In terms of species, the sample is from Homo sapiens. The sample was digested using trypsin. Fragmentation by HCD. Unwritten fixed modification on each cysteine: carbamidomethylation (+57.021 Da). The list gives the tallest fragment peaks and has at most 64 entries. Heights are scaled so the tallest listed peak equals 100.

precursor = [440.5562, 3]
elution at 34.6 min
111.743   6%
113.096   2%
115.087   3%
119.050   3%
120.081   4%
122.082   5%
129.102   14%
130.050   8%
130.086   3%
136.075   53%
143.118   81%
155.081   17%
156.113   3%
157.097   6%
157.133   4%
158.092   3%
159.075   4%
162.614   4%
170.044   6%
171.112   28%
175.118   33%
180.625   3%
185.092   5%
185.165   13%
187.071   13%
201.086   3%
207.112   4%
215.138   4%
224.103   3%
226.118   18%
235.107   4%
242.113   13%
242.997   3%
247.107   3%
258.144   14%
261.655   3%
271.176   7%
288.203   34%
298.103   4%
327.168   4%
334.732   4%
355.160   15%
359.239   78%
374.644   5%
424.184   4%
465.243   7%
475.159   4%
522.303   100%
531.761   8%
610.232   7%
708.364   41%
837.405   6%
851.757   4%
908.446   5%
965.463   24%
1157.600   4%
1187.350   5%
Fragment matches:
522.30	y4+
143.12	a2+
359.24	y3+
136.08	Imm-Y
708.36	y6+
288.20	y2+
175.12	y1+
171.11	b2+
965.46	y9+
226.12	internal PGA
155.08	internal PG
355.16	internal PGAE
258.14	b3+
242.11	internal SPG
187.07	internal EG
531.76	y10++
271.18	y2-NH3+
465.24	b6-H2O+
837.41	y7+
157.10	internal SP-CO
185.09	internal SP
908.45	y8+
235.11	internal YA
159.08	internal EG-CO
207.11	internal YA-CO
158.09	y1-NH3+
261.66	y4++
201.09	internal AE
224.10	internal SPG-H2O
Possible peptides:
1) GLSPGAEGEYALR, 99%
Mods: none
Calculated monoisotopic mass: 1318.6517 Da
Intensity explained: 82%
Precursor neutral mass: 1318.647 Da
Order not shown by the fragments: G1-L2, G8-E9